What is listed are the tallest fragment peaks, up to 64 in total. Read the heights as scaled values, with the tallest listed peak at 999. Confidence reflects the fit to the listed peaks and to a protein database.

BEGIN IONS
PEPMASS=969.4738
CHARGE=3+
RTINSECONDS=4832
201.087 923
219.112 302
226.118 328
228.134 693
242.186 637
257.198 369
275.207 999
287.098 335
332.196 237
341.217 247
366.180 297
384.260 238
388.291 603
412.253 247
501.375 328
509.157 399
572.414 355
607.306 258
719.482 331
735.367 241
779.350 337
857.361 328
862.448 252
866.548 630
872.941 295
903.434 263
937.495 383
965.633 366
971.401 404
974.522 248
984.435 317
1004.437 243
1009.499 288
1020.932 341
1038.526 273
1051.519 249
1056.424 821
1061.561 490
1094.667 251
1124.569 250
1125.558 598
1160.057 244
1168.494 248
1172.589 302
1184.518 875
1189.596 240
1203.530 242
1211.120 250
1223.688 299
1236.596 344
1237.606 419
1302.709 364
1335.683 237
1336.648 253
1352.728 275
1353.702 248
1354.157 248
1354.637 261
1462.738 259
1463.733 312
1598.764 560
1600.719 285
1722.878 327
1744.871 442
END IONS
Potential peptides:
- AENGDTAFLDKPGSEEEEVFFALLKK with a sodium ion in place of a proton (+21.982 Da) (unlocalised), 90%
Assigned peaks: b2 (201.087), y2-H2O (257.198), y2 (275.207), NGD internal (287.098), AFL internal (332.196), FFA internal (366.180), y3 (388.291), y4 (501.375), y5 (572.414), y6 (719.482), y7 (866.548), b18²⁺ (971.401), b19²⁺ (1020.932), b10 (1056.424), y9 (1094.667), y19²⁺ (1124.569), b11 (1184.518), b22²⁺ (1203.530), y10 (1223.688), y11 (1352.728), y15 (1722.878)

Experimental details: The analysed material came from Hyphomicrobium sp. MC8b. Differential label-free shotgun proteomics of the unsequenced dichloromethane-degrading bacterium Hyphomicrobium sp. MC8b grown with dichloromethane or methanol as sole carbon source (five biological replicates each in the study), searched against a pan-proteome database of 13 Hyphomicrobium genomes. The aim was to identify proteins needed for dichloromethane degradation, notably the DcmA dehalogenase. Proteolysis: trypsin. Data acquired on Q Exactive HF.